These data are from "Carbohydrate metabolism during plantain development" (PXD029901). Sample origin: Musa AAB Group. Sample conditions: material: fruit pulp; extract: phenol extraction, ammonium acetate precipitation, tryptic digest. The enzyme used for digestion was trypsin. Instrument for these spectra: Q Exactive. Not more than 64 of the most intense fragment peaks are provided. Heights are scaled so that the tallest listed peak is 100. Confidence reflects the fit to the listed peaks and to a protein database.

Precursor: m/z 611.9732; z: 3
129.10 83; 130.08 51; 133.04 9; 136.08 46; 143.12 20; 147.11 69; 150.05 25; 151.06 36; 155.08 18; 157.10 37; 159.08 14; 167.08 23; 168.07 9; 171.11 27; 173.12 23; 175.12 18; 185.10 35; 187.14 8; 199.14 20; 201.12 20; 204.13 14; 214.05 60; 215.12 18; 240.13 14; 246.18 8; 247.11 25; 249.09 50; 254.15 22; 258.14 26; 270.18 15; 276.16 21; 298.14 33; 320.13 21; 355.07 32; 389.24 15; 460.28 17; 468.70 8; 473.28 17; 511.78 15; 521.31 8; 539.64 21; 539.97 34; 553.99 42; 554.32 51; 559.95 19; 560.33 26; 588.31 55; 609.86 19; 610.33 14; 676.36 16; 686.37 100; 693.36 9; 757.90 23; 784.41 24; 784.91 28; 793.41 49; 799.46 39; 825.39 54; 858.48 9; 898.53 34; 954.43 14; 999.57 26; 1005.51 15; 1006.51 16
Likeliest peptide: TM[+15.9949]AYTNHTVLPEALEK, 0.99
Modified residues: oxidation on M2
Molecular formula: C80H128N20O27S
Precursor mass error: -0.0 ppm
Intensity explained: 33%
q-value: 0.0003
Stretches of unproven order: T1-M2, T5-H7, P11-E12, E15-K16
What each peak is: 136.08 imm(Y), 249.09 b2, 258.14 y2-H2O, 276.16 y2, 298.14 int(PEA), 320.13 b3, 389.24 y3, 460.28 y4, 468.70 b8²⁺, 676.36 y12²⁺, 686.37 y6, 757.90 y13²⁺, 784.41 y14-H2O²⁺, 784.91 y14-NH3²⁺, 793.41 y14²⁺, 799.46 y7, 898.53 y8, 999.57 y9